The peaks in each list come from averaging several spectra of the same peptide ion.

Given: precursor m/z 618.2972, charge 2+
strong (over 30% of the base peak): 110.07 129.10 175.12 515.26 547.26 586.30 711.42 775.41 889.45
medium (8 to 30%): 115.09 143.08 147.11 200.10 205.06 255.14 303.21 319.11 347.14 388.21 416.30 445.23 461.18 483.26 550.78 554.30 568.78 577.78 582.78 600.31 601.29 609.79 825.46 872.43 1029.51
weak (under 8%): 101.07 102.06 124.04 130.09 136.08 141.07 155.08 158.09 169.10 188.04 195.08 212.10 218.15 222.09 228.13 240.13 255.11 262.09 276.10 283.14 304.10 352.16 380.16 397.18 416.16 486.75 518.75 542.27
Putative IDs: {"AAGM[Oxidation]NPM[Oxidation]DLKR": 0.99}
Modifications: oxidation on M4 and oxidation on M7 | Theoretical neutral mass: 1234.5798 Da | Matched intensity: 71% | Taxon: Escherichia coli | Order not fixed by the main ion series: P6-D8
Annotation: 115.09 (a2), 143.08 (b2), 158.09 (y1-NH3), 175.12 (y1), 200.10 (b3), 205.06 (internal-GM[Oxidation]), 212.10 (internal-NP), 262.09 (internal-M[Oxidation]N), 276.10 (internal-AGM[Oxidation]), 283.14 (b4-CH4SO), 303.21 (y2), 319.11 (internal-GM[Oxidation]N), 347.14 (b4), 388.21 (y6²⁺), 397.18 (b5-CH4SO), 416.16 (internal-GM[Oxidation]NP), 416.30 (y3), 445.23 (y7²⁺), 461.18 (b5), 486.75 (y8-CH4SO²⁺), 515.26 (y9-CH4SO²⁺), 518.75 (y8²⁺), 547.26 (y9²⁺), 550.78 (y10-CH4SO²⁺), 582.78 (y10²⁺), 586.30 (precursor-CH4SO²⁺), 601.29 (internal-PM[Oxidation]DLK), 711.42 (y6-CH4SO), 775.41 (y6), 825.46 (y7-CH4SO), 872.43 (y7-NH3), 889.45 (y7), 1029.51 (y9-CH4SO)

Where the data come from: The sample originates from Escherichia coli. The technique used to fragment the peptides was HCD.